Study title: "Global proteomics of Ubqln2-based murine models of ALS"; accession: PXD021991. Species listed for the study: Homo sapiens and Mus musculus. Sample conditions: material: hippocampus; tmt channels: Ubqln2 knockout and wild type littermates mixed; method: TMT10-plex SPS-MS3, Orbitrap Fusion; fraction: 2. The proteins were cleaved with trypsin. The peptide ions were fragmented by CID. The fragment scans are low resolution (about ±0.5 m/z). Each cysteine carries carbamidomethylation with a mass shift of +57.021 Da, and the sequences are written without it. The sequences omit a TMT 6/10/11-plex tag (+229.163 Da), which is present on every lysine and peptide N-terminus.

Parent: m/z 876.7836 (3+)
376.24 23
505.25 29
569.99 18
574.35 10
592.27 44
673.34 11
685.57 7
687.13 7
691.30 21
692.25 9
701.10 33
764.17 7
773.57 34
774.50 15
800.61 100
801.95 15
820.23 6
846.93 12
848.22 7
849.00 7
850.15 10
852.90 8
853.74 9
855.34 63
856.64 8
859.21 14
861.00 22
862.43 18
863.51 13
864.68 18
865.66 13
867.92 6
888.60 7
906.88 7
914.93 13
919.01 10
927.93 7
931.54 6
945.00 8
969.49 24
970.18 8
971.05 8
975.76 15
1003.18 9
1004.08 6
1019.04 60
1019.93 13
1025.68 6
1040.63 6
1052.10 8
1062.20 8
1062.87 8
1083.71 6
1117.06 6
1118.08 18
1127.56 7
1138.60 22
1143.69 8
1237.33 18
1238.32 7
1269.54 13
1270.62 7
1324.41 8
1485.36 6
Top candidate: QSEIIPQLMSECEYVSEK (confident)
Modified residues: only the fixed ones | Molecular formula: C108[13C]8H188N24[15N]2O38S2 | Share of listed intensity explained: 34%
Labelled peaks:
376.24 23 y1
505.25 29 y2
569.99 18 b8^2+
574.35 10 b3 or y3-H2O
592.27 44 y3
673.34 11 y4-H2O
685.57 7 unknown
687.13 7 unknown
691.30 21 y4
692.25 9 y4 M+1
701.10 33 unknown
764.17 7 unknown
773.57 34 unknown
774.50 15 unknown
800.61 100 unknown
801.95 15 unknown
820.23 6 unknown
846.93 12 unknown
848.22 7 unknown
849.00 7 unknown
850.15 10 unknown
852.90 8 unknown
853.74 9 unknown
855.34 63 unknown
856.64 8 unknown
859.21 14 unknown
861.00 22 unknown
862.43 18 unknown
863.51 13 unknown
864.68 18 unknown
865.66 13 unknown
867.92 6 unknown
888.60 7 unknown
906.88 7 unknown
914.93 13 y13^2+
919.01 10 unknown
927.93 7 unknown
931.54 6 unknown
945.00 8 unknown
969.49 24 b14^2+
970.18 8 unknown
971.05 8 unknown
975.76 15 unknown
1003.18 9 unknown
1004.08 6 unknown
1019.04 60 b15^2+
1019.93 13 unknown
1025.68 6 unknown
1040.63 6 unknown
1052.10 8 unknown
1062.20 8 unknown
1062.87 8 unknown
1083.71 6 unknown
1117.06 6 unknown
1118.08 18 b17-H2O^2+
1127.56 7 unknown
1138.60 22 b8
1143.69 8 y7
1237.33 18 unknown
1238.32 7 unknown
1269.54 13 b9
1270.62 7 b9 M+1
1324.41 8 unknown
1485.36 6 unknown